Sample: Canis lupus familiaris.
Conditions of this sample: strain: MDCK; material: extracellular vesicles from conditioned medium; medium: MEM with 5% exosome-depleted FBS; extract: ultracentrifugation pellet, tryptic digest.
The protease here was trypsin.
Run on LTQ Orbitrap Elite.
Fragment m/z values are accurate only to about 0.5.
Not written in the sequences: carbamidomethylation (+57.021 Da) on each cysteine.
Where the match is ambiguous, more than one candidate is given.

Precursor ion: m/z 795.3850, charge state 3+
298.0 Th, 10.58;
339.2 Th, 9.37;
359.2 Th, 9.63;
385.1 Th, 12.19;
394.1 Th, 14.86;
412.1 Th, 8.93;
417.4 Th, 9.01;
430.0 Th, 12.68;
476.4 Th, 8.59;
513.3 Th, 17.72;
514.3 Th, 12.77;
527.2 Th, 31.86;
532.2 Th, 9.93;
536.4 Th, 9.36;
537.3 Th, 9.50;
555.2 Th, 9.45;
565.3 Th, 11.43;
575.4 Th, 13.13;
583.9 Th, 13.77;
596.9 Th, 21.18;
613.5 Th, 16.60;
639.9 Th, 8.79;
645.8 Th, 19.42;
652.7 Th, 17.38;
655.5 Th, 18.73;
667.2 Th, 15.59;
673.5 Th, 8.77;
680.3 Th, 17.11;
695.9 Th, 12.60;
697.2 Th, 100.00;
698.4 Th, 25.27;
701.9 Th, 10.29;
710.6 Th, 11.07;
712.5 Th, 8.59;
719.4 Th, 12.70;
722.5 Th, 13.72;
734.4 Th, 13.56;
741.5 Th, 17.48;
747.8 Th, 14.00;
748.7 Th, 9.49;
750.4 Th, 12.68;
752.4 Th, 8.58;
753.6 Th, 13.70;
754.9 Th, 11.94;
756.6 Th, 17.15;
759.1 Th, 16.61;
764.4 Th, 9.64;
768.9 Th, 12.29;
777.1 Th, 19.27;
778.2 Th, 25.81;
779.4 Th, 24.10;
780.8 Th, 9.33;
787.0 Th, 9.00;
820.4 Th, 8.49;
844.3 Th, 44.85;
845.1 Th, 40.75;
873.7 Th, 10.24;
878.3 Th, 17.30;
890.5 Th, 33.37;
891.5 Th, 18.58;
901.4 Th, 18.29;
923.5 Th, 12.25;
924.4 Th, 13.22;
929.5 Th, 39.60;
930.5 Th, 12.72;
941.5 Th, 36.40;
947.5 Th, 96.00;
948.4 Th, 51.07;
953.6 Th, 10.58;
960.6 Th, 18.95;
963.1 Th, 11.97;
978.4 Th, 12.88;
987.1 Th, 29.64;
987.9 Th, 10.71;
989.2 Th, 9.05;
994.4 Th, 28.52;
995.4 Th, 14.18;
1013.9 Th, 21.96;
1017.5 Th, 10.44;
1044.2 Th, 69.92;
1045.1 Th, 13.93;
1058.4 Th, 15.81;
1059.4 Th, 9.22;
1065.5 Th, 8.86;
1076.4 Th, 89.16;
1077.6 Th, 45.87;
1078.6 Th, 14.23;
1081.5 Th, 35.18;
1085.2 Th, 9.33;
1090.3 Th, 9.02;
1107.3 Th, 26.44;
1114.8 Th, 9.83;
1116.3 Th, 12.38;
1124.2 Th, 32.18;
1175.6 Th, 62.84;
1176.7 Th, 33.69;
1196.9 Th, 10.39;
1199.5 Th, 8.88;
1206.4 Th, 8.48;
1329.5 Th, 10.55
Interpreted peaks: 359.2 [y3 +AIR], 575.4 [y5 +TD], 722.5 [y6 +F], 890.5 [y8 +PA], 947.5 [y9 +G], 1076.4 [y10 +E], 1175.6 [y11 +V], 695.9 [y13 2+ +SK], 844.3 [y16 2+ +PEA], 901.4 [y17 2+ +I], 929.5 [y18 2+ +G], 987.1 [y19 2+ +N(deam)], 1044.2 [y20 2+ +N], 1124.2 [y21 2+ +C], 298.0 [b2 +HC], 412.1 [b3 +N], 527.2 [b4 +N(deam)], 697.2 [b6 +GI], 923.5 [b8 +PE], 994.4 [b9 +A], 1081.5 [b10 +S], 719.4 [b13 2+ +KVE], 747.8 [b14 2+ +G], 680.3 [b6-NH3], 698.4 [b6 isotope], 891.5 [y8 isotope], 948.4 [y9 isotope], 995.4 [b9 isotope], 1077.6 [y10 isotope], 1176.7 [y11 isotope]
Candidates, best first:
1. HCNN(deam)GIPEASKVEGPAFTDAIR (prob. 98%)
Modified residues: deamidation on N4
Calculated mass: 2383.1227 Da
Intensity explained: 52%
Residues the ladder does not order: P7-E8, P15-A16, T18-D19, A20-R22